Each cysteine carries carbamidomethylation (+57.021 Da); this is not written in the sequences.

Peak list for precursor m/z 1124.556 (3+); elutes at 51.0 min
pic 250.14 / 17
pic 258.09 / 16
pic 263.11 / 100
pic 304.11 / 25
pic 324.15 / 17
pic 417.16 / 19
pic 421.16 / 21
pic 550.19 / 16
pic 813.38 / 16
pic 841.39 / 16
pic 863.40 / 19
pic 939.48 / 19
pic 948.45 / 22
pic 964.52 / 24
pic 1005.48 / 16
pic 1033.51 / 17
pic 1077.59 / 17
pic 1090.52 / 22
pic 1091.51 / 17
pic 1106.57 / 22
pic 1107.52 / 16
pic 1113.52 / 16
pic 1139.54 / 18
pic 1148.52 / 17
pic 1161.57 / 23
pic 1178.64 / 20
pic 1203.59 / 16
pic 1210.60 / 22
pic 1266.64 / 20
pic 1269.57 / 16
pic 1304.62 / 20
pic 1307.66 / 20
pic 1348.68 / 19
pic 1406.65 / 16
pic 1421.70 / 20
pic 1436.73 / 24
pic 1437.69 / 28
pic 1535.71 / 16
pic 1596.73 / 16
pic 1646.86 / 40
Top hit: DSVDLFYLHAPDHNTPIEETLEAVNQLYK
Match probability: 0.90
Molecular formula: C152H227N37O50 | Share of listed intensity explained: 35% | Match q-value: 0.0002 | Residues the ladder does not order: D1-D4, F6-Y7, L8-H9, P11-T15, P16-I17, E22-A23, V24-K29
What each peak is:
964.52 y8
1077.59 y9
1178.64 y10
1307.66 y11
1436.73 y12
1646.86 y14
1266.64 y22 2+
1421.70 y24 2+
417.16 b4
1090.52 b9
1161.57 b10
863.40 b15 2+
1304.62 b23 2+
1139.54 b20-NH3 2+

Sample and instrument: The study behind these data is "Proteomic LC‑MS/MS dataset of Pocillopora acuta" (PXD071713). The sample under study is from Pocillopora acuta. The peptides come from proteins digested with trypsin. Fragmentation: HCD; instrument: Q Exactive HF.